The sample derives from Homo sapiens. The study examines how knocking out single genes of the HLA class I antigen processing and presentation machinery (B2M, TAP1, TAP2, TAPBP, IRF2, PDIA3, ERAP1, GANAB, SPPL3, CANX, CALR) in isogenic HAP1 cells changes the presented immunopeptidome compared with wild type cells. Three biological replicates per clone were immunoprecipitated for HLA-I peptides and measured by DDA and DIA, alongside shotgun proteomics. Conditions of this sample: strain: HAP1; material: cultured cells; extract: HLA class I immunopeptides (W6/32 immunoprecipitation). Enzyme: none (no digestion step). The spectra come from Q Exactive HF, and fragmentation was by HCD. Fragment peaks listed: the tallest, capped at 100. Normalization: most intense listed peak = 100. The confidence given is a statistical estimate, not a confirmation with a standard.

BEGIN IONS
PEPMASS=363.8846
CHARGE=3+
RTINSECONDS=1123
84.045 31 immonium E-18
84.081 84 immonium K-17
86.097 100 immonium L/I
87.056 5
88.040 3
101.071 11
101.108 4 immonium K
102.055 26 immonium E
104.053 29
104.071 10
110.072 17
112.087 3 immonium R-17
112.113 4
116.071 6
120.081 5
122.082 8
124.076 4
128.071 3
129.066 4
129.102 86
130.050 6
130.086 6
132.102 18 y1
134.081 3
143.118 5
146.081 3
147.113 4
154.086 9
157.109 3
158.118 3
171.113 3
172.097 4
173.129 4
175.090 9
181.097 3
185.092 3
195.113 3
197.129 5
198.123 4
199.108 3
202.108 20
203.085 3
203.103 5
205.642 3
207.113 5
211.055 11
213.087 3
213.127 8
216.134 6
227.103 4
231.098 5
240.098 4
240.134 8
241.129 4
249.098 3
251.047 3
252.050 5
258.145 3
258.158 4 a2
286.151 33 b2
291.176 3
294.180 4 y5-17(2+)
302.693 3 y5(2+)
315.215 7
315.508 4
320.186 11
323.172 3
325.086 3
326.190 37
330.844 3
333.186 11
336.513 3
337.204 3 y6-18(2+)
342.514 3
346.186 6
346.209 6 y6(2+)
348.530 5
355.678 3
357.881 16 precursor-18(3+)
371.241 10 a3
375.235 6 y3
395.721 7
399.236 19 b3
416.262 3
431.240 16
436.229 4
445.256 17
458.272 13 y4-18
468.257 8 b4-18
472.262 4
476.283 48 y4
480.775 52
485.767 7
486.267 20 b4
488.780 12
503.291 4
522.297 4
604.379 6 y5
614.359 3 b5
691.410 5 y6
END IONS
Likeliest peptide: RELSKTRSL, probability 99%
Elemental formula: C45H84N16O15
Intensity explained: 44%
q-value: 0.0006
Protein: TRIO and F-actin-binding protein (TRIOBP, Q9H2D6)
Location: 2172-2180
Taxon: Homo sapiens
Neutral mass: 1088.632 Da
Residues whose order the peaks leave open: R1-E2, R7-S8